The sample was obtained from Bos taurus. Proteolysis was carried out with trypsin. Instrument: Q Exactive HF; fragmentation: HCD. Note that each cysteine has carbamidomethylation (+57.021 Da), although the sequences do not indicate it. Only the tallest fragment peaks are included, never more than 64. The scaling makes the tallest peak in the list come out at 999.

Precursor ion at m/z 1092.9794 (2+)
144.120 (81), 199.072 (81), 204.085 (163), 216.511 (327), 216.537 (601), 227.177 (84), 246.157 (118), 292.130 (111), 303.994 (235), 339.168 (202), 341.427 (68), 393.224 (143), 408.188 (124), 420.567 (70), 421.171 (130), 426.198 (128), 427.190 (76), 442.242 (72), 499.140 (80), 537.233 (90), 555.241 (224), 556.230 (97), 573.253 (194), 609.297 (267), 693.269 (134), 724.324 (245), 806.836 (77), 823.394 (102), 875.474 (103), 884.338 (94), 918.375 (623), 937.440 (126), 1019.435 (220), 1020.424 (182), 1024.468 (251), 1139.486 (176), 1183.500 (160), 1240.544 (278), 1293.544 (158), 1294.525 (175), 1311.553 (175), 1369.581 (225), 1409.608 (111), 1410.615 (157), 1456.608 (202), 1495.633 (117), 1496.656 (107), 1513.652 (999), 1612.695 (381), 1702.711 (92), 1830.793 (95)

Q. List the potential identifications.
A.
* ELNSEVGSETDSNVDSEFAR (firm)

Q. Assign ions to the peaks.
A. 1513.652 -> y14; 1612.695 -> y15; 1240.544 -> y11; 609.297 -> y5; 1024.468 -> y9; 724.324 -> y6; 1369.581 -> y12; 555.241 -> b5-H2O; 1019.435 -> y19-H2O²⁺; 339.168 -> b3-H2O; 1456.608 -> y13; 573.253 -> b5; 1139.486 -> y10; 393.224 -> y3; 426.198 -> b4-H2O; 937.440 -> y8; 246.157 -> y2; 1495.633 -> y14-H2O; 823.394 -> y7; 556.230 -> b5-NH3; 427.190 -> b4-NH3

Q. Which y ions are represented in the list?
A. y2, y3, y5, y6, y7, y8, y9, y10, y11, y12, y13, y14 and y15.

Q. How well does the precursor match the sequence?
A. Expected m/z 1092.9800; deviation -0.6 ppm.